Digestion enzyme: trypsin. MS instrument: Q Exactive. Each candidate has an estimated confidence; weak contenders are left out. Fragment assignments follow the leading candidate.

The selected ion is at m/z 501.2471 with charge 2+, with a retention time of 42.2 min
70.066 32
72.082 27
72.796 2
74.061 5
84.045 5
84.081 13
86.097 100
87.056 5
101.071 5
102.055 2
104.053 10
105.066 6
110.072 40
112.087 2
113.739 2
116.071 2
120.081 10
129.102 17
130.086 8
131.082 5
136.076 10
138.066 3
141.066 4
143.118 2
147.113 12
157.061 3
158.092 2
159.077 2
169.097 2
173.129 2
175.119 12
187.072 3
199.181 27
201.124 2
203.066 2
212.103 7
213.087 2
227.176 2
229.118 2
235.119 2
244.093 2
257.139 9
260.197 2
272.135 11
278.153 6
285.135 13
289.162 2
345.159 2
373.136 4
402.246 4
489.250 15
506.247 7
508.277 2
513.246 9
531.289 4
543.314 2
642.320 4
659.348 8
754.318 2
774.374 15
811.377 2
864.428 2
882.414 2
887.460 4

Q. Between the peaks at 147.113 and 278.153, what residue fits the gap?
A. Gap of 131.040 observed, consistent with residue mass 131.040 for methionine (M).

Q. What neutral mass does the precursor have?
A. 1000.480 Da [(m/z − 1.00728) × 2].

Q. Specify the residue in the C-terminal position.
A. The residue is lysine (K).

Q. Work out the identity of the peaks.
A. y1+ +K = 147.113, y2+ +M = 278.153, y4+ +PN = 489.250, y7+ +FLD = 864.428, b2+ +HF = 285.135, b4+ +LD = 513.246, y1-H2O+ = 129.102, y1-NH3+ = 130.086, a2+ = 257.139, internal-LD-CO = 201.124, internal-PN = 212.103, internal-DP = 213.087, internal-LD = 229.118, imm P = 70.066, imm K-NH3 = 84.081, imm L/I = 86.097, imm N = 87.056, imm M = 104.053, imm H = 110.072, imm F = 120.081

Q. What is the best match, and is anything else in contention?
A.
1. HFLDPNMK [very strong]

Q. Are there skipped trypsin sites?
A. Count: 0.

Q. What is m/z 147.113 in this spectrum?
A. m/z 147.113 is labelled y1+, which refers to the last residue (K), charge 1+.

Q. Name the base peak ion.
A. m/z: 86.097 | Ion: imm L/I | Description: the immonium ion of leucine or isoleucine